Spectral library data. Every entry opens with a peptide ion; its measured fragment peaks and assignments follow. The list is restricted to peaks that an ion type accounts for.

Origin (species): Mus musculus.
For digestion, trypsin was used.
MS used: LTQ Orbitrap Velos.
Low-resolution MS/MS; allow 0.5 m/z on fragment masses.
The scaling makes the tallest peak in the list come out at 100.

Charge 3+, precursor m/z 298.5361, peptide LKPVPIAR
219.59 17 b4^2
228.61 100 y4^2
242.09 4 b2
246.07 41 y2
268.17 50 b5^2
324.74 41 b6^2
326.71 17 y6^2
359.17 34 y3
390.68 7 y7^2
421.22 10 b4-17
422.21 3 b4-17 isotope
438.23 26 b4
456.24 27 y4
457.22 5 y4 isotope
535.25 5 b5
536.28 2 b5 isotope
Confidence in the match: confident